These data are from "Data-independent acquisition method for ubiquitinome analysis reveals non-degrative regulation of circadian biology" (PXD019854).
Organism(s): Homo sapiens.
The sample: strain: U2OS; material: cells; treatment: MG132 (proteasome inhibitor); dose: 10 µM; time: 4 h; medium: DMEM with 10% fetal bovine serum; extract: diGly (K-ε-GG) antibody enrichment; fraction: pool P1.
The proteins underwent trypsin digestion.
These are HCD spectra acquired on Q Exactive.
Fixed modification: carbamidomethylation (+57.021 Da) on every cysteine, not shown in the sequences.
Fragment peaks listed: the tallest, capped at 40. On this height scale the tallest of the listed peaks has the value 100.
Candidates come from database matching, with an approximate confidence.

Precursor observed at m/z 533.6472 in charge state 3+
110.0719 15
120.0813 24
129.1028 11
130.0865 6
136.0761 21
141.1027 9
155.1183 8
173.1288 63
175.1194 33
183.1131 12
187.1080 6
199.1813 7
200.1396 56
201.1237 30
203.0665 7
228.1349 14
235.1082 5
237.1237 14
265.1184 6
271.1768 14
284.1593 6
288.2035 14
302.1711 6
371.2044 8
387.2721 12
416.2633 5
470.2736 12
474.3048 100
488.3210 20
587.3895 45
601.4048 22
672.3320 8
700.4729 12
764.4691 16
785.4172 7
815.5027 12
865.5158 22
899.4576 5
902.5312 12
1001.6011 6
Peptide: NNIKQVSDLISVLR (probable)
PTMs: none
Elemental formula: C69H123N21O22
Calculated monoisotopic mass: 1597.9152 Da
Share of listed intensity explained: 39%
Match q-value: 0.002
Stretches of unproven order: N1-K4
Ion assignments: 175.1194 is y1, 271.1768 is y2-NH3, 288.2035 is y2, 387.2721 is y3, 470.2736 is b4, 474.3048 is y4, 587.3895 is y5, 700.4729 is y6, 815.5027 is y7, 899.4576 is b8, 902.5312 is y8, 1001.6011 is y9